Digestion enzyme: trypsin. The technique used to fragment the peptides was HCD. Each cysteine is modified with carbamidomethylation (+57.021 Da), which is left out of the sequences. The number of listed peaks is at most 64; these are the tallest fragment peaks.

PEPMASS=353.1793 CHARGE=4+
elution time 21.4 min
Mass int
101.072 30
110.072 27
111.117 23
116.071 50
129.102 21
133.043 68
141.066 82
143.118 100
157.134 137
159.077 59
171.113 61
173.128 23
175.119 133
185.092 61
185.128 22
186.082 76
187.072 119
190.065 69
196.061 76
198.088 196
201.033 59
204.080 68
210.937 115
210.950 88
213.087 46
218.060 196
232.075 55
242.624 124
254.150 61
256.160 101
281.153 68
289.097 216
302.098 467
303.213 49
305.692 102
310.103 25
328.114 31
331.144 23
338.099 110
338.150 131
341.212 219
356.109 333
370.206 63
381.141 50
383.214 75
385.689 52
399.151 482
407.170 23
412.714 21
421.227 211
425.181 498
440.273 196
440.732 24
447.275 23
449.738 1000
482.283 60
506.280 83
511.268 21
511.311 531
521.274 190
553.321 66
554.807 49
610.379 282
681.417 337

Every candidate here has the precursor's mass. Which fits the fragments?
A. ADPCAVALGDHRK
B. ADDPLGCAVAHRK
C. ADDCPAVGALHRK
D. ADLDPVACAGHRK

The answer is B.

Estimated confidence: 0.99
Peak annotations: imm(H) 110.07; y1-H2O 129.10; imm(C(cam)) 133.04; int LG-CO 143.12; a2 159.08; int LG 171.11; int DP-CO 185.09; b2 187.07; int GC-CO 190.07; int CA-CO 204.08; int DP 213.09; int GC 218.06; int CA 232.08; y4^2+ 256.16; y7^3+ 281.15; int GCA 289.10; b3 302.10; y2 303.21; y5^2+ 305.69; int DDP 328.11; int LGC 331.14; y6^2+ 341.21; y10^3+ 370.21; b4-H2O 381.14; b4 399.15; y7-NH3^2+ 412.71; y7^2+ 421.23; y3 440.27; y8^2+ 449.74; y9^2+ 506.28; y4 511.31; y10^2+ 554.81; y5 610.38; y6 681.42